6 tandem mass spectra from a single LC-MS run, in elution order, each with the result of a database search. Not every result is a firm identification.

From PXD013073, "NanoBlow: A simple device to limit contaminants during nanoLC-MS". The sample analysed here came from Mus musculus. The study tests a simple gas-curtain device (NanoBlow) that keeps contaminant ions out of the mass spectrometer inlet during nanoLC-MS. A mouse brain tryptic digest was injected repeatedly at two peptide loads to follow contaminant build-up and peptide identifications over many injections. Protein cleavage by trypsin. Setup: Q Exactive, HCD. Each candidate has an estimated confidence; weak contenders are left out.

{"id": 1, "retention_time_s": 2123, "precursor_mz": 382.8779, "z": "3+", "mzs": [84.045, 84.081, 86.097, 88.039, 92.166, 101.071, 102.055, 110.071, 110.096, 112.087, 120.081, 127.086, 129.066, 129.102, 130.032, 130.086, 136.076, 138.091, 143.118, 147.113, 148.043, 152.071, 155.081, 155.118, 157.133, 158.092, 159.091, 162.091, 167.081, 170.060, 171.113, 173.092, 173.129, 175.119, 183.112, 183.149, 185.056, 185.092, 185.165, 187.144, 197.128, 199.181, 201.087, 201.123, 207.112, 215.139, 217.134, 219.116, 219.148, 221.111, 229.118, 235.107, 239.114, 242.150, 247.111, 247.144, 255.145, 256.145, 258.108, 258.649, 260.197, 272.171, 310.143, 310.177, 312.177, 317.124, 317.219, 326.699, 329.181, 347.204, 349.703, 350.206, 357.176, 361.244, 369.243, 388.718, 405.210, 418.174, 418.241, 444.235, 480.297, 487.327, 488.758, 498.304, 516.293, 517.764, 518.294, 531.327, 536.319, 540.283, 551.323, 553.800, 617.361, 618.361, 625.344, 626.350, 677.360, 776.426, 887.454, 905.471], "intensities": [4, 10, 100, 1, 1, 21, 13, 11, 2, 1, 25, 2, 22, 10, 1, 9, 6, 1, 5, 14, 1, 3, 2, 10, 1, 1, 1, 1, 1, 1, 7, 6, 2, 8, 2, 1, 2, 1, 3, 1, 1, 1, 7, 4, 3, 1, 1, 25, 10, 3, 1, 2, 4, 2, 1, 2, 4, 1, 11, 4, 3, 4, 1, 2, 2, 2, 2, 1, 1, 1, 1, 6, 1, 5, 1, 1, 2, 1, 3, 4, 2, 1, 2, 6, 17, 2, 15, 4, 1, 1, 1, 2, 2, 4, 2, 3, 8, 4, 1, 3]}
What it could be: unknown

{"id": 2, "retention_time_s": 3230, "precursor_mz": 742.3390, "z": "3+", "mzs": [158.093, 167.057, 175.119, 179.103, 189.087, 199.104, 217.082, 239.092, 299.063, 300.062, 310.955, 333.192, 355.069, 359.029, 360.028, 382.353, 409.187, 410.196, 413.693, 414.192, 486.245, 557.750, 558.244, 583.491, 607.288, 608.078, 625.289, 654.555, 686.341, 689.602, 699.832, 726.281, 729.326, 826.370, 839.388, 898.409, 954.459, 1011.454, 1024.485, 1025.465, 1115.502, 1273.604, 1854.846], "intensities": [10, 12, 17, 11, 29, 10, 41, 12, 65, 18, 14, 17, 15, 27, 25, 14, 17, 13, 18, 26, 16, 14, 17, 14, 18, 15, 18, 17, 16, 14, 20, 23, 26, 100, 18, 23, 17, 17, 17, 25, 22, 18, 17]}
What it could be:
1) SELSAHLSEC(cam)VNAPSTC(cam)SFK at M+1 | fairly high
Fragment ions:
729.326: y6
826.370: y7
413.693: y7^2
1011.454: y9
217.082: b2
625.289: b6
954.459: b9
557.750: b10^2
607.288: b11^2
699.832: b13^2
189.087: a2
414.192: y7^2 13C

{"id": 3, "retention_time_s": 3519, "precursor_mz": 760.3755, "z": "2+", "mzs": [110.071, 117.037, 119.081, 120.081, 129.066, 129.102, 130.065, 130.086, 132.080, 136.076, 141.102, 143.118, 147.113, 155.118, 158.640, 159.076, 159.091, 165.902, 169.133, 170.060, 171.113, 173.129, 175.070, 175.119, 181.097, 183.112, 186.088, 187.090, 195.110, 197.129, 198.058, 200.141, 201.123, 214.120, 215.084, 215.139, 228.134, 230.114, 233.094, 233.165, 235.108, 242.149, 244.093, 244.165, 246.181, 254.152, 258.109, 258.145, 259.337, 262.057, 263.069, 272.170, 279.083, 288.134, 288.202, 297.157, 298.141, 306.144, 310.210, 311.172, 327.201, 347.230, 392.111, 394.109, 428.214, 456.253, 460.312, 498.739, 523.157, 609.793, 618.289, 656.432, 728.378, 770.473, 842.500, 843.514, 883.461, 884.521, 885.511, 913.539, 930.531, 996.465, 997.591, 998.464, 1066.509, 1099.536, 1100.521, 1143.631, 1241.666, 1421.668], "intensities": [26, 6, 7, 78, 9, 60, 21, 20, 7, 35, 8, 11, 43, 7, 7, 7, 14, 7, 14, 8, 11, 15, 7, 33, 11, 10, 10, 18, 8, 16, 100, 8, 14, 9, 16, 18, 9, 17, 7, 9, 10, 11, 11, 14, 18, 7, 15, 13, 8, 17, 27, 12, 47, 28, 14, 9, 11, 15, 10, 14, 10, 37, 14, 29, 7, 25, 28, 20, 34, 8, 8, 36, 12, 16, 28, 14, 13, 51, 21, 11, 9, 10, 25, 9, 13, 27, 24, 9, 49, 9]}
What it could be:
1) MM(ox)DEINNPVLTVK | medium
2) M(ox)MDEINNPVLTVK | very low
Fragment ions (top candidate):
147.113: y1
246.181: y2
347.230: y3
460.312: y4
656.432: y6
770.473: y7
884.521: y8
997.591: y9
1241.666: y11
279.083: b2
394.109: b3
523.157: b4
129.102: y1-H2O
130.086: y1-NH3
215.084: b2-CH4SO
728.378: precursor-CH4SO^2
310.210: internal PVL
311.172: internal NPV
392.111: internal M(ox)DE

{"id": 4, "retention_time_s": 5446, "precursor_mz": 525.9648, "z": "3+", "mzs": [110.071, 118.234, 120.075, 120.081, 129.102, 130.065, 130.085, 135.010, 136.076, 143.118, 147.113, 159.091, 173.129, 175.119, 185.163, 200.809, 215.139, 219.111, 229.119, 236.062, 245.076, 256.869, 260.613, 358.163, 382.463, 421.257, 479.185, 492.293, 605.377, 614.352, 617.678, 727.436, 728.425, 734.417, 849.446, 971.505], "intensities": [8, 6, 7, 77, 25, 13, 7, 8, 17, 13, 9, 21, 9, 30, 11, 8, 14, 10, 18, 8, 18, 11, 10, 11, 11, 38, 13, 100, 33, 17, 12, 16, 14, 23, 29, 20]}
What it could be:
1) KVE(cam)SLLDELAFVR | low
2) (cam)-KVESLLDELAFVR | very low
3) K(cam)VESLLDELAFVR | very low
Fragment ions (top candidate):
175.119: y1
421.257: y3
492.293: y4
605.377: y5
734.417: y6
849.446: y7
614.352: b5
727.436: b6
971.505: b8
219.111: internal AF
229.119: internal LD
245.076: internal DE
358.163: internal LDE
120.081: immonium F

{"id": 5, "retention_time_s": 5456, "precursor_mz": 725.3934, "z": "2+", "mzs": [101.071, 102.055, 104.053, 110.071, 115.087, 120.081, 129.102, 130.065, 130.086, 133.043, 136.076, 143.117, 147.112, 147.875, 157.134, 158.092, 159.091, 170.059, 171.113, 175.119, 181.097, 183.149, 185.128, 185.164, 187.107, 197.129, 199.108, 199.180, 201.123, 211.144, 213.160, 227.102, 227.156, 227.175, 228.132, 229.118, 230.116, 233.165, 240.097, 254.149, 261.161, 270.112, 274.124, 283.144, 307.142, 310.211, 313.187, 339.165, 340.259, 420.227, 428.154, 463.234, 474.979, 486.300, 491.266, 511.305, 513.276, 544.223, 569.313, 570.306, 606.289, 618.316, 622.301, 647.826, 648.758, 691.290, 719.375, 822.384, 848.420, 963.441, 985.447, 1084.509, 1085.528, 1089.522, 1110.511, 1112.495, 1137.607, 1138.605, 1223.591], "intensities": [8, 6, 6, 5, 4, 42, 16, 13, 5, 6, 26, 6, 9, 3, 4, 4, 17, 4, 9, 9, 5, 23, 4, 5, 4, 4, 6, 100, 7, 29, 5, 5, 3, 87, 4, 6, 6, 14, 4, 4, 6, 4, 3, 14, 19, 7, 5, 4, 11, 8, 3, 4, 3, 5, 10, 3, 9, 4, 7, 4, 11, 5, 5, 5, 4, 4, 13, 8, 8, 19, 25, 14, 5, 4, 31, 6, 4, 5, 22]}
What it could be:
1) IIIFDEIDAIC(cam)K | high
Fragment ions:
147.112: y1
307.142: y2
420.227: y3
491.266: y4
606.289: y5
719.375: y6
848.420: y7
963.441: y8
1110.511: y9
1223.591: y10
227.175: b2
340.259: b3
129.102: y1-H2O
130.086: y1-NH3
199.180: a2
157.134: internal AI-CO
185.128: internal AI
201.123: internal ID-CO
229.118: internal ID
233.165: internal IF-CO
261.161: internal IF
274.124: internal IC(cam)
102.055: immonium E
120.081: immonium F
133.043: immonium C(cam)

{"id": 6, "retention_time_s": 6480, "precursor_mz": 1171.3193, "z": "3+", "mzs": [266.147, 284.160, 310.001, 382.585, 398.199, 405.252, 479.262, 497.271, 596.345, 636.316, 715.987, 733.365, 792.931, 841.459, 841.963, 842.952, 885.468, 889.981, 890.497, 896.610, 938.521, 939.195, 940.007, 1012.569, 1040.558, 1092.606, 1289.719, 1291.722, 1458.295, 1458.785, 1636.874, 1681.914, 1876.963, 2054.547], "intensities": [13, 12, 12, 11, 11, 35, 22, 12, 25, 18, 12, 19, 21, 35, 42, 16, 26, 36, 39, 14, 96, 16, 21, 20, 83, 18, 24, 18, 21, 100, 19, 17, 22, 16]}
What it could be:
1) VNPSVVPPPLPC(cam)APPLPPPPPTPPPLPPASALSDK at M+1 | fairly high
Fragment ions:
885.468: y9
1289.719: y13
792.931: y16^2
1681.914: y17
841.459: y17^2
889.981: y18^2
938.521: y19^2
1458.295: y29^2
398.199: b4
497.271: b5
596.345: b6
479.262: b5-H2O
284.160: internal PSV
405.252: internal PPPL
636.316: internal PPLPC(cam)A
841.963: y17^2 13C
1458.785: y29^2 13C